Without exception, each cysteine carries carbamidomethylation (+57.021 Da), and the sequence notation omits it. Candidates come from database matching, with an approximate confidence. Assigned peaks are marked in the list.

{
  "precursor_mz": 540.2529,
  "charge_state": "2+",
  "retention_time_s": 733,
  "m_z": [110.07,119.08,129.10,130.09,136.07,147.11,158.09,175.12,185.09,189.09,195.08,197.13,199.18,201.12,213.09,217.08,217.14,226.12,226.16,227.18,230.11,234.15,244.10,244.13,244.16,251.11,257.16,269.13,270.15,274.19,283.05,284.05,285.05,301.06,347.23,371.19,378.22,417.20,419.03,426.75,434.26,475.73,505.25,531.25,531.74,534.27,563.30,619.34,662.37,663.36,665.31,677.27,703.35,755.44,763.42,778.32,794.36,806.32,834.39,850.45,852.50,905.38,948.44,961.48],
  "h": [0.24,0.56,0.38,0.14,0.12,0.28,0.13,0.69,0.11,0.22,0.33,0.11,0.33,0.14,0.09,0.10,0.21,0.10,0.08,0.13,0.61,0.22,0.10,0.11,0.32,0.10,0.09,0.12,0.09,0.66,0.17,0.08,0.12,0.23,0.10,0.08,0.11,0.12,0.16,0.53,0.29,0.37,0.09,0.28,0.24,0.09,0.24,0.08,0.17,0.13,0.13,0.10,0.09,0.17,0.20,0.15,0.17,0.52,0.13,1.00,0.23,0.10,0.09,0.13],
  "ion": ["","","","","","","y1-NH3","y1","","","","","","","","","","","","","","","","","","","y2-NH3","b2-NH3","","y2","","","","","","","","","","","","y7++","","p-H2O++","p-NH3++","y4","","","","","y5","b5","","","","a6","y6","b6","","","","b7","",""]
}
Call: EREMMEVR 0.99
PTMs: none | Chemical formula: C42H74N14O15S2 | Error: +1.2 ppm | Backbone bonds with an ion: 7 of 7 | Protein match: Lamin-B2 (LMNB2, F1MJI7) | Position in protein: 361-368 | Organism: Bos taurus | Order not fixed by the main ion series: none

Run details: The sample was taken from Bos taurus. The proteins were cleaved with trypsin. MS/MS on Q Exactive HF, fragmentation by HCD.